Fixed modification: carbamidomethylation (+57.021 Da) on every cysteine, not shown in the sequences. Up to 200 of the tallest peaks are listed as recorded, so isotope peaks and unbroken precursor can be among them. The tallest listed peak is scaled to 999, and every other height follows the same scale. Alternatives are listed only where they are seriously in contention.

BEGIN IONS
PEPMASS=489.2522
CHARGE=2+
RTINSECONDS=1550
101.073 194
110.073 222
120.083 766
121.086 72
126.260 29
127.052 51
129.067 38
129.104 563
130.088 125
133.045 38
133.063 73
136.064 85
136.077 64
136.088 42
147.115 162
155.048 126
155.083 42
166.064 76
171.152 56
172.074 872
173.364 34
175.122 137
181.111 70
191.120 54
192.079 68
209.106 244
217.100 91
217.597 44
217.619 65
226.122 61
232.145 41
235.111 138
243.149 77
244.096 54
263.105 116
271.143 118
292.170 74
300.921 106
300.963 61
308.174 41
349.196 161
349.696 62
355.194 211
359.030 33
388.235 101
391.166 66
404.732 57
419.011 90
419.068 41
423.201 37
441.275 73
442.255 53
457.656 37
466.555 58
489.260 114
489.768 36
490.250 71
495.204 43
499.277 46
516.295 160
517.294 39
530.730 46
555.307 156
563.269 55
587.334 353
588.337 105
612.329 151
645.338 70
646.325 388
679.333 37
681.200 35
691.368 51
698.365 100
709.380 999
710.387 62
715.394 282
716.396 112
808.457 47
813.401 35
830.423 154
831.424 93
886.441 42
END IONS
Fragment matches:
101.073: Q immonium
120.083: F immonium
121.086: F immonium iso1
175.122: y1
235.111: a2
263.105: b2
388.235: y3
391.166: b3
516.295: y4
517.294: y4 iso1
587.334: y5
588.337: y5 iso1
698.365: y6-NH3
715.394: y6
716.396: y6 iso1
813.401: y7-NH3
830.423: y7
831.424: y7 iso1
Candidates, best first: {"FDQAQNVR": "99%"}
PTMs: none
Elemental formula: C41H64N14O14
Precursor error: +17.6 ppm
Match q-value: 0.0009
Species: Brochothrix thermosphacta
Neutral mass: 976.490 Da

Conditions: Sample details: material: bacterial cells; medium: meat simulation medium; time: exponential growth phase. Digestion was done with trypsin. Fragmentation by HCD; spectra measured on Q Exactive HF-X.